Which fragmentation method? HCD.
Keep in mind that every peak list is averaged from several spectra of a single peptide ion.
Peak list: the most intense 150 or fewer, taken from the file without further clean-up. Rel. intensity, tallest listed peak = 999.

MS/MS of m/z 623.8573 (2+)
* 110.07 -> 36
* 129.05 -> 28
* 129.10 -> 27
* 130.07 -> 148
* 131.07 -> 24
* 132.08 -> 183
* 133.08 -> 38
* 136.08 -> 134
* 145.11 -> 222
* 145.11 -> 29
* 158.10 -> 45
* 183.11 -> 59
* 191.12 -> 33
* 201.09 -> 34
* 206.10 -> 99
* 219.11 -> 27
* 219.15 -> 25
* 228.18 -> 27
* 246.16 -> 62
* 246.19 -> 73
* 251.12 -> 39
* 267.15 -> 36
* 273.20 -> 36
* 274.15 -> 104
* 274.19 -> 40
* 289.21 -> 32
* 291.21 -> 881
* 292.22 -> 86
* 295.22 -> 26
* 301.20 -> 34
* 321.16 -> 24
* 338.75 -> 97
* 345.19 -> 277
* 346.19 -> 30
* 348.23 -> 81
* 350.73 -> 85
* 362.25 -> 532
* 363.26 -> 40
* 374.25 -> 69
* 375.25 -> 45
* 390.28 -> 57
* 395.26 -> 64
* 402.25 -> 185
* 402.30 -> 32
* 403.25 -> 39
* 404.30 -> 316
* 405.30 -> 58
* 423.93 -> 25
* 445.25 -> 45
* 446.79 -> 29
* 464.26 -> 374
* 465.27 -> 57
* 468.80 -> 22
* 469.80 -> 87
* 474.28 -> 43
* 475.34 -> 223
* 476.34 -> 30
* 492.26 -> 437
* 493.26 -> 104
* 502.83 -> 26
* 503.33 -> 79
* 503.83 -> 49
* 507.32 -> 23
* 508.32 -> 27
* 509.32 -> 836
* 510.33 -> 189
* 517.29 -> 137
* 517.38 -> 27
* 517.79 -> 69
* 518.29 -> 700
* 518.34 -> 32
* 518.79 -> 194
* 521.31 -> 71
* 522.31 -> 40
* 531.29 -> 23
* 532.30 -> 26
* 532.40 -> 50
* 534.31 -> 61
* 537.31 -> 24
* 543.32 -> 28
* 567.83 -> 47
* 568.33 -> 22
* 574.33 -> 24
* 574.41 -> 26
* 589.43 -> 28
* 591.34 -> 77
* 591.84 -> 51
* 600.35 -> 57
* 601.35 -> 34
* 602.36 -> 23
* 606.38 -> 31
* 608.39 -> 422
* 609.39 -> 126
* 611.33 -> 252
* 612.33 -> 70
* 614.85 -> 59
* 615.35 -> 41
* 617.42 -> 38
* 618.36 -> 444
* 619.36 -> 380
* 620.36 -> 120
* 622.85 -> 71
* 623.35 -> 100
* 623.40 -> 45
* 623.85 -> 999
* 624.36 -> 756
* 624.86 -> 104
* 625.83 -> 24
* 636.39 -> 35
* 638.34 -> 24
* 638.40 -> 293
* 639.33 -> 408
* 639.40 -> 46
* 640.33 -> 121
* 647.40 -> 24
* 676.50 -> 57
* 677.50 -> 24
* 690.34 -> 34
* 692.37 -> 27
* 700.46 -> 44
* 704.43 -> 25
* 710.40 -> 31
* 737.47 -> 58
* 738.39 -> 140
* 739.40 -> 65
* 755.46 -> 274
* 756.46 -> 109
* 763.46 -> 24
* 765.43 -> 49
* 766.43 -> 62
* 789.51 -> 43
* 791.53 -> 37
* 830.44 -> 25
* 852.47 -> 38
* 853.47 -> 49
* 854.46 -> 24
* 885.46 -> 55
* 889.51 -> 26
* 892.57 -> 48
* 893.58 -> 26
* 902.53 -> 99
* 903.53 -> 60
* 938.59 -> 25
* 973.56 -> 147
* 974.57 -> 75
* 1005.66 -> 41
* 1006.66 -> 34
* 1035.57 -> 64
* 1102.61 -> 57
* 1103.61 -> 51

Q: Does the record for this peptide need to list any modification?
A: Yes, an iTRAQ 4-plex tag on the N-terminus and an iTRAQ 4-plex tag on K8.

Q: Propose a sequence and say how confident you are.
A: [+144.1021]-EAFFVFAK[+144.1021] (99%)

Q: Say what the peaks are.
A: tag ion at 145.11 | internal AF-CO at 191.12 | internal AF at 219.11 | a1 at 246.16 | y1-H2O at 273.20 | b1 at 274.15 | y1-NH3 at 274.19 | y1 at 291.21 | y1 13C at 292.22 | b2 at 345.19 | b2 13C at 346.19 | y2 at 362.25 | y2 13C at 363.26 | a3 at 464.26 | a3 13C at 465.27 | b3 at 492.26 | b3 13C at 493.26 | y3 at 509.32 | y3 13C at 510.33 | y4 at 608.39 | y4 13C at 609.39 | a4 at 611.33 | a4 13C at 612.33 | prec-H2O²⁺ at 614.85 | prec-H2O²⁺ 13C at 615.35 | prec²⁺ at 623.85 | prec²⁺ 13C at 624.36 | prec²⁺ 13C2 at 624.86 | b4 at 639.33 | b4 13C at 640.33 | a5 at 710.40 | b5 at 738.39 | b5 13C at 739.40 | y5 at 755.46 | y5 13C at 756.46 | b6 at 885.46 | y6 at 902.53 | y6 13C at 903.53 | y7 at 973.56 | y7 13C at 974.57

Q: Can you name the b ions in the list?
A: b1, b2, b3, b4, b5 and b6.

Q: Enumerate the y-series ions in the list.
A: y1, y2, y3, y4, y5, y6 and y7.